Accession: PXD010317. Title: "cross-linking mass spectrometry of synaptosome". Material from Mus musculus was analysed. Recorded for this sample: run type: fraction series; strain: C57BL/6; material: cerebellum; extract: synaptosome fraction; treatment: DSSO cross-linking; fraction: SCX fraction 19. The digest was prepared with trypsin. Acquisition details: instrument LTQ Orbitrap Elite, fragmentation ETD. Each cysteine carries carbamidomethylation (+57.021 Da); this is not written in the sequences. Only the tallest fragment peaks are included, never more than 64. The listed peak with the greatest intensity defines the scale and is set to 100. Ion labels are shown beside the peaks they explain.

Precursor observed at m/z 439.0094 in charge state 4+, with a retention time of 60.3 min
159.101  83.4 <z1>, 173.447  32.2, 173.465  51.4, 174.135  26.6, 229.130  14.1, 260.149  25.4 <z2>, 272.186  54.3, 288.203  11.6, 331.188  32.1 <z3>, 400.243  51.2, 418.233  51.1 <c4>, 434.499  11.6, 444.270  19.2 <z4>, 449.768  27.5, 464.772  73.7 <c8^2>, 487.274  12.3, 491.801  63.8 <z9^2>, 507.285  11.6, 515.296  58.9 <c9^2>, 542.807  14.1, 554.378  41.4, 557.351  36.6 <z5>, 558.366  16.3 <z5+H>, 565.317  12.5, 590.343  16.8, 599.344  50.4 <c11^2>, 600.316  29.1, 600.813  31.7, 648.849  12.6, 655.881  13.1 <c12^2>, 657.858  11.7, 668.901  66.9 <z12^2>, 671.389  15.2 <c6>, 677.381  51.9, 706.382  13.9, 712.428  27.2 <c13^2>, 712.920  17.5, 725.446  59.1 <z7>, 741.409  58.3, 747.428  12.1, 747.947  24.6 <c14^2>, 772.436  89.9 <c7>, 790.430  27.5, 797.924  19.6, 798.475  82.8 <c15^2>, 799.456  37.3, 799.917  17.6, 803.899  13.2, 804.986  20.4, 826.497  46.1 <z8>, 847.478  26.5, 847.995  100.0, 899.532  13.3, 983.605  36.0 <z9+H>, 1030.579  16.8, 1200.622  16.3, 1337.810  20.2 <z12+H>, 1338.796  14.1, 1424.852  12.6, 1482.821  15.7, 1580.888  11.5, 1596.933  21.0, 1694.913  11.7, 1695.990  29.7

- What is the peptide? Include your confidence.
  EALSRPTRTAPLIATR
Posterior probability: 99%
Other possibilities: -

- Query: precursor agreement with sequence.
  That is an error of +4.5 ppm, since the calculated m/z is 439.0074.

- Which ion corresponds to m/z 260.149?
  The peak at m/z 260.149 comes from z2, that is, the last 2 residues (TR), charge 1+.